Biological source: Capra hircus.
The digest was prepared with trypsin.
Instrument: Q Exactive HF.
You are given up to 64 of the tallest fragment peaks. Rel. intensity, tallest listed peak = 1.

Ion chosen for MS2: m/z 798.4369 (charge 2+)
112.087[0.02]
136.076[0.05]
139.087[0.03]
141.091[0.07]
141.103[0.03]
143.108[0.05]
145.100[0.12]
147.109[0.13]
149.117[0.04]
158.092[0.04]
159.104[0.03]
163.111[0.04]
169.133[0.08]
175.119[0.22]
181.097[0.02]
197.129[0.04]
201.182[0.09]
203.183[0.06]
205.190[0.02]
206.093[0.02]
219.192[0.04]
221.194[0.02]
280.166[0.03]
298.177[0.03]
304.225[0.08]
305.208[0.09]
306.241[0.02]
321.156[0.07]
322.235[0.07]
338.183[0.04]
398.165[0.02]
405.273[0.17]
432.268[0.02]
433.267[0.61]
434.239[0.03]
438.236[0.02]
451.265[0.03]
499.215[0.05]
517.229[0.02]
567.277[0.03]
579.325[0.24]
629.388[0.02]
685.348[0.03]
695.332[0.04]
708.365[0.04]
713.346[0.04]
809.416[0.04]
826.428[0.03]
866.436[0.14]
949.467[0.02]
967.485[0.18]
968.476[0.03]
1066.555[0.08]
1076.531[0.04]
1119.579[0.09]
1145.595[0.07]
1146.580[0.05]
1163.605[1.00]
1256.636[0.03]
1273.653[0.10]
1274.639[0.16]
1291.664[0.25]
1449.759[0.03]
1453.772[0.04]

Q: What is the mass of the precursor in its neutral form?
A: 1594.859 Da, where the mass equals 2 times (m/z − 1.00728).

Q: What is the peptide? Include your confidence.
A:
1) [+304.2054]-QPVTGTEGALYR - very strong, 99%

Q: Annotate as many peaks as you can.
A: 1163.605 = y11+; 433.267 = b1+; 579.325 = y5+; 175.119 = y1+; 967.485 = y9+; 405.273 = a1+; 866.436 = y8+; 1066.555 = y10+; 169.133 = int PV-CO; 321.156 = y2-NH3+; 1146.580 = y11-NH3+; 136.076 = immonium Y; 708.365 = y6+; 197.129 = int PV; 158.092 = y1-NH3+; 809.416 = y7+; 338.183 = y2+; 298.177 = int PVT; 451.265 = y3+; 280.166 = int PVT-H2O; 434.239 = y3-NH3+; 112.087 = immonium R-NH3; 629.388 = b3+; 949.467 = y9-H2O+

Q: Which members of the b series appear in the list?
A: b1 and b3.

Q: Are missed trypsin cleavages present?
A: No missed cleavages.

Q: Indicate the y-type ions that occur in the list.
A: y1, y2, y3, y5, y6, y7, y8, y9, y10 and y11.